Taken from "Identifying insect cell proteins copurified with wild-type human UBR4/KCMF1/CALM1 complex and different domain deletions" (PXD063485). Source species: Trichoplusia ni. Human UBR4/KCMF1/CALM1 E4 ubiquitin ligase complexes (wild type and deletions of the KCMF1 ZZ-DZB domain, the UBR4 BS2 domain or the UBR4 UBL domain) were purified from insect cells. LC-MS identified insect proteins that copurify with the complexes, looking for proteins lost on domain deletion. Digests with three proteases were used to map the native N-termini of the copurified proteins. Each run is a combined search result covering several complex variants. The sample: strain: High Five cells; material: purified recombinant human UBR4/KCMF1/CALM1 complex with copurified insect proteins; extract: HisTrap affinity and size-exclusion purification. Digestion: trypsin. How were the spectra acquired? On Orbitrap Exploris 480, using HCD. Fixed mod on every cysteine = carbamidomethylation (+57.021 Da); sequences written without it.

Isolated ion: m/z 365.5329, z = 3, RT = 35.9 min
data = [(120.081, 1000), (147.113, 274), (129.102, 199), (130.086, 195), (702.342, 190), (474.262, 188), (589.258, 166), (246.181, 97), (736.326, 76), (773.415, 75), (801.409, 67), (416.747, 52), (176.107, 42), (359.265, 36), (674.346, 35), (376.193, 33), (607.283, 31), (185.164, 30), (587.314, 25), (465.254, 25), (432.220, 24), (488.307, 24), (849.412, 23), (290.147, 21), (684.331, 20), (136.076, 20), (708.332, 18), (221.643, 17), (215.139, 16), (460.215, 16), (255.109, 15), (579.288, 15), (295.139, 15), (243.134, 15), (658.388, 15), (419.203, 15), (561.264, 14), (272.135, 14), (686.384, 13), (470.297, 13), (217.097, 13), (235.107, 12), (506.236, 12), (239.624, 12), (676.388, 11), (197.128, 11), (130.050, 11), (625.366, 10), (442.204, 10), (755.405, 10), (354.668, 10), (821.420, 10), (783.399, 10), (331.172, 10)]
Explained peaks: {"immonium F": 120.081, "y1+": 147.113, "y1-H2O+": 129.102, "y1-NH3+": 130.086, "y8++": 474.262, "y2+": 246.181, "b6+": 736.326, "y7++": 416.747, "y3+": 359.265, "b5+": 607.283, "y8-H2O++": 465.254, "y4+": 488.307, "b7+": 849.412, "a6+": 708.332, "internal EL-CO": 215.139, "internal DRST": 460.215, "a5+": 579.288, "b5-H2O++": 295.139, "internal EL": 243.134, "b3+": 419.203, "internal DR": 272.135, "y4-H2O+": 470.297, "a2+": 235.107, "b4+": 506.236, "y6+": 676.388, "a7+": 821.420}
Top candidate: FDRSTELVK
Probability correct: 99%
Chemical formula: C48H79N13O16
Bond coverage: 8 of 8
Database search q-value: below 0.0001
Protein: Talin-1 isoform X1 (LOC113499982, A0A7E5W6Y1)
Organism: Trichoplusia ni
Neutral mass: 1093.577 Da
Residues the ladder does not order: none